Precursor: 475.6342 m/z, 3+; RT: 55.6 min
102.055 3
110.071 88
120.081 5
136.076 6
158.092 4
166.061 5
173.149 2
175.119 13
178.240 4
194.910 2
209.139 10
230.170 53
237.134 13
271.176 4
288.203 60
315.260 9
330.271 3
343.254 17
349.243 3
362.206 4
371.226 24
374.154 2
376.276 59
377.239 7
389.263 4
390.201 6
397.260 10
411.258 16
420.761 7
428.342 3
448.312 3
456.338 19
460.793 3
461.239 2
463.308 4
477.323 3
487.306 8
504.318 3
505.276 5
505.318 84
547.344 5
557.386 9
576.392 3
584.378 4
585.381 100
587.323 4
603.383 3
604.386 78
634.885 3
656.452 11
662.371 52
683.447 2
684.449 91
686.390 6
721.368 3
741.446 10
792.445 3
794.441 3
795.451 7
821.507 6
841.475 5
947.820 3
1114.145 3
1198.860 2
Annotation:
- immonium E, 102.055
- immonium H, 110.071
- internal-VH-CO, 209.139
- whole tag, 230.170
- internal-VH, 237.134
- a1+, 315.260
- b1+, 343.254
- y4++, 371.226
- y1+, 376.276
- b5++, 411.258
- y5++, 420.761
- a2+, 428.342
- b2+, 456.338
- b6++, 460.793
- y2-H2O+, 487.306
- y2+, 505.318
- a3+, 557.386
- b3+, 585.381
- y3+, 604.386
- a4+, 656.452
- b4+, 684.449
- y4+, 741.446
- b5+, 821.507
Candidate: (+229.16)-IIEVHVEK(+229.16), probability 99%
Precursor error: +0.2 ppm
Bond coverage: 7 of 7
Precursor neutral mass: 1423.881 Da
Order taken from the database: none

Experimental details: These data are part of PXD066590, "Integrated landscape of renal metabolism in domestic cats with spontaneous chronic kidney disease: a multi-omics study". In terms of species, the sample is from Felis catus. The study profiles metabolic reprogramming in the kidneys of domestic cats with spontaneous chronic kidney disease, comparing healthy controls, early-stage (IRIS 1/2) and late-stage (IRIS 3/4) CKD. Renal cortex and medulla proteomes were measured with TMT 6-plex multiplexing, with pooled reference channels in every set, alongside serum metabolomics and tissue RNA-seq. Sample details: material: kidney medulla. The sample was digested using trypsin. The spectra were recorded on Orbitrap Fusion Lumos.